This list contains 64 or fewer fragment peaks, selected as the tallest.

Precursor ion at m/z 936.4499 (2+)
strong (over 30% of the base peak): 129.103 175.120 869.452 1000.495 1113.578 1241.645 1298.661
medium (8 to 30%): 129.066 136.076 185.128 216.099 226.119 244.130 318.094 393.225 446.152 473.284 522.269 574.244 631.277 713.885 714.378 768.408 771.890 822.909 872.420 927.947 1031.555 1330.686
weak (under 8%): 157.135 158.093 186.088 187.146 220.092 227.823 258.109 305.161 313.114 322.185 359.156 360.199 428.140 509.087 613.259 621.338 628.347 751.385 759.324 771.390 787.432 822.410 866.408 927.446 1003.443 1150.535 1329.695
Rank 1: GASDDKGQLMTFVEAFR
Match probability: 99%
Alternatives: none found
Mods: none
Formula: C81H126N22O27S
Calculated mass: 1870.8883 Da
Protein: Peptidase M20 (Pden_1823, A1B326)
Position in protein: 124-140
Taxon: Paracoccus denitrificans
Measured neutral mass: 1870.885 Da
Fragment assignments:
175.120 → y1
322.185 → y2
393.225 → y3
522.269 → y4
621.338 → y5
768.408 → y6
869.452 → y7
1000.495 → y8
1113.578 → y9
1241.645 → y10
1298.661 → y11
713.885 → y12^2
771.390 → y13^2
129.066 → b2
216.099 → b3
446.152 → b5
574.244 → b6
631.277 → b7
759.324 → b8
872.420 → b9
1003.443 → b10
158.093 → y1-NH3
305.161 → y2-NH3
751.385 → y6-NH3
313.114 → b4-H2O
428.140 → b5-H2O
613.259 → b7-H2O
927.446 → precursor-H2O^2
927.947 → precursor-NH3^2
186.088 → int. GQ
244.130 → int. DK
318.094 → int. SDD
359.156 → int. DDK
771.890 → y13^2 isotope

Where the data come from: The biological material was derived from Paracoccus denitrificans PD1222. The protease here was trypsin. Mass spectrometer used: Q Exactive.